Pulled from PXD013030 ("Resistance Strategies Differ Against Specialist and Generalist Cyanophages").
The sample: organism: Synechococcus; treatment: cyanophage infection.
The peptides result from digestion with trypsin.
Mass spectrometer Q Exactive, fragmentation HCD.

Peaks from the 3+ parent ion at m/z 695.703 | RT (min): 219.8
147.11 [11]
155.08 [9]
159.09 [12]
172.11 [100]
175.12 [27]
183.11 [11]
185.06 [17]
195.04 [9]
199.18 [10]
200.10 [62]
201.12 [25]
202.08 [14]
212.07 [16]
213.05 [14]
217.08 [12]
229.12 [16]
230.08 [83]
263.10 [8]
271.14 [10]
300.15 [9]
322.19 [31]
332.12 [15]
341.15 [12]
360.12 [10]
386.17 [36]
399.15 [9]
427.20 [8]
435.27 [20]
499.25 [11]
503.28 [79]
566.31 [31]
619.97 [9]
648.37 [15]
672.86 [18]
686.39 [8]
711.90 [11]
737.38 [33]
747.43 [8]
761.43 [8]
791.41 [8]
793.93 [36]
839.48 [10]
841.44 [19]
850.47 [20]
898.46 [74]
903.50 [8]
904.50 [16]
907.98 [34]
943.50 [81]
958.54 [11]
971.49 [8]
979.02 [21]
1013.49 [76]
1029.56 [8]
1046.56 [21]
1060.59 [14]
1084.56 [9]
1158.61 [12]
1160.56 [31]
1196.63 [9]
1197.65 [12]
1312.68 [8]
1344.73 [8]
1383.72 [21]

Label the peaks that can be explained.
y1 = 147.11 | y5 = 503.28 | y9 = 958.54 | y10 = 1029.56 | y11 = 1158.61 | y13²⁺ = 672.86 | y14²⁺ = 737.38 | y15²⁺ = 793.93 | y16²⁺ = 850.47 | y17²⁺ = 907.98 | y18²⁺ = 943.50 | y19²⁺ = 979.02 | b2 = 200.10 | b3 = 271.14 | b4 = 386.17 | b5 = 499.25 | y2-NH3 = 201.12 | a2 = 172.11 | int ES = 217.08 | int DL = 229.12 | int ADL = 300.15

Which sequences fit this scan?
  [Carbamidomethyl]-AAADLLESVEAALRDPSTAK (85%)

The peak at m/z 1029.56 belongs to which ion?
The ion at m/z 1029.56 is y10, corresponding to the last 10 residues (AALRDPSTAK), charge 1+.